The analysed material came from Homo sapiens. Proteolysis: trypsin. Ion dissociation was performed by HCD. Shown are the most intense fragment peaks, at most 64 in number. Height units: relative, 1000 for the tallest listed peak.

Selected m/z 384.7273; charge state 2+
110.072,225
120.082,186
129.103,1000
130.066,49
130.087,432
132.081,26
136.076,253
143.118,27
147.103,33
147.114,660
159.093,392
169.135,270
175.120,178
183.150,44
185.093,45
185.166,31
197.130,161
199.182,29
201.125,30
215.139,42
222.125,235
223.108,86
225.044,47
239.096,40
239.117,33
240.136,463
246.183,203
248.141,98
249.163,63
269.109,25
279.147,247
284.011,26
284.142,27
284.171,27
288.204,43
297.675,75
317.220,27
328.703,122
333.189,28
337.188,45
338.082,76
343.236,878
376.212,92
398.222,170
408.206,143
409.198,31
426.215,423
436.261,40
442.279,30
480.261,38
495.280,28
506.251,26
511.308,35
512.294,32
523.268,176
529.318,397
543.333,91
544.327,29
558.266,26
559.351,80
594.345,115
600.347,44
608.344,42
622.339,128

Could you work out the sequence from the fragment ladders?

Taking the precursor at m/z 384.7273 with its charge of 2+, we get a neutral mass of 767.440 Da.

y series read C-terminus first; origin at water plus a proton (19.018):
y1 147.114: +128.096 = K
y2 246.183: +99.069 = V
y3 343.236: +97.053 = P
y4 529.318: +186.082 = W
From the last y ion to the intact peptide (MH+): 239.13 = a gap that this step does not resolve

Series: b; read from: N-terminus; start: a proton (1.007):
b ion 240.136: +239.129 = a gap that this step does not resolve
b ion 426.215: +186.079 = W
b ion 523.268: +97.053 = P
b ion 622.339: +99.071 = V
From the last b ion to the whole peptide (MH+ - H2O): 128.10 = K

Result: [239.129 Da]WPVK, incomplete where a mass is shown.

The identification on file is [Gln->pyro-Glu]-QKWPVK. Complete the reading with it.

239.129 Da is [Gln->pyro-Glu]-QK, whose residues add up to 239.127.
The whole peptide comes to 767.433 Da, against 767.440 measured.

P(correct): 0.90
Fragment matches: 129.10 [y1-H2O] | 343.24 [y3] | 147.11 [y1] | 240.14 [b2] | 130.09 [y1-NH3] | 426.22 [b3] | 529.32 [y4] | 159.09 [W immonium] | 169.14 [int PV-CO] | 222.13 [b2-H2O] | 246.18 [y2] | 523.27 [b4] | 398.22 [a3] | 197.13 [int PV] | 408.21 [b3-H2O] | 622.34 [b5] | 594.35 [a5] | 376.21 [prec-NH3^2] | 223.11 [b2-NH3] | 511.31 [y4-H2O] | 512.29 [y4-NH3] | 284.14 [int WP]